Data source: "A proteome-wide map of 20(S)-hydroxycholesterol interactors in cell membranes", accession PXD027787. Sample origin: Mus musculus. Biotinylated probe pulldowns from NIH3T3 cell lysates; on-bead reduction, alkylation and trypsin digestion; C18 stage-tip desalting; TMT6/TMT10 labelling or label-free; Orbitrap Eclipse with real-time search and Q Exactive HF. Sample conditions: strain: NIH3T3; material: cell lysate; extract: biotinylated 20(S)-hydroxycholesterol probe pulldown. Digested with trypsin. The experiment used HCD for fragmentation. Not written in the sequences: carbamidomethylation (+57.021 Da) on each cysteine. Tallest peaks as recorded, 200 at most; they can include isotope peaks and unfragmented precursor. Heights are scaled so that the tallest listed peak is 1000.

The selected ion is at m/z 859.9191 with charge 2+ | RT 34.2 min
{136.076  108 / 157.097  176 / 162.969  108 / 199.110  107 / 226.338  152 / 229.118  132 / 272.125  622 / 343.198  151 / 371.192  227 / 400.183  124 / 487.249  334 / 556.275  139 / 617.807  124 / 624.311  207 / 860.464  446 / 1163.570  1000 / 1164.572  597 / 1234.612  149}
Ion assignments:
y5	487.249
y6 +H	624.311
y11	1163.570
y12 +A	1234.612
y12 2+	617.807
b1 +[Carbamyl]-L	157.097
b2 +D	272.125
b3 +V	371.192
b5 +NA	556.275
a3	343.198
DI internal	229.118
DVNA internal	400.183
y11 isotope	1164.572
Match: [Carbamyl]-LDVNAPDIDVHGPEGK (tentative, 40%)
Observed mass: 1717.824 Da